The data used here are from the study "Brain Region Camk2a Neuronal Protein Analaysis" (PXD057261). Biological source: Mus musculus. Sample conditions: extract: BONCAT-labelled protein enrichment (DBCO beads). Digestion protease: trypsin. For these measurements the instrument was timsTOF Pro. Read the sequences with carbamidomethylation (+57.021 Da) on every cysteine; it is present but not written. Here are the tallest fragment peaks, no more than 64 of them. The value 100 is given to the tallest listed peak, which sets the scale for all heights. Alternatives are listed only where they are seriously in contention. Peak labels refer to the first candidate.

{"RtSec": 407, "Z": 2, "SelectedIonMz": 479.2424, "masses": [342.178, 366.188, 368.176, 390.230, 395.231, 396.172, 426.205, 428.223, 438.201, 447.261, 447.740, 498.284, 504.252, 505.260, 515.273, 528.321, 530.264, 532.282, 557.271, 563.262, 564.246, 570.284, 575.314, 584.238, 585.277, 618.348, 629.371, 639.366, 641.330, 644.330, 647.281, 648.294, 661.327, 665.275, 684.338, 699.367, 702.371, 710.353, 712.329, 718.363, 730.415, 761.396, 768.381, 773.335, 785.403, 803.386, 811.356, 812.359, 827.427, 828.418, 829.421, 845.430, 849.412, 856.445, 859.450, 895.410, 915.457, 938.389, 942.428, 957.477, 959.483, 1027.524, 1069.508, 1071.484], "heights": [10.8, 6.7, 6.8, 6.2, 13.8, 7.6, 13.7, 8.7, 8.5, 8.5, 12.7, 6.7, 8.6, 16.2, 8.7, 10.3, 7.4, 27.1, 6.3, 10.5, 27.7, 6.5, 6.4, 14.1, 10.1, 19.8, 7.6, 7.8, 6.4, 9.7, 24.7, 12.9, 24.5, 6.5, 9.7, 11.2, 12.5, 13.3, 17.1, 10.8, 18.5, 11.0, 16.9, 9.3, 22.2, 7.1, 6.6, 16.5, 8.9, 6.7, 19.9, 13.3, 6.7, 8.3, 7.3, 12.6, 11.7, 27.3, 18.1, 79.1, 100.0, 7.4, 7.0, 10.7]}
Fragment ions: 395.231 y3, 426.205 b4, 532.282 y4, 563.262 b5, 661.327 y5, 829.421 y7, 957.477 precursor
Best candidate: QS(-18.01)VEHFTK
Estimated confidence: 0.35
Other candidates: none found
Precursor neutral mass: 956.470 Da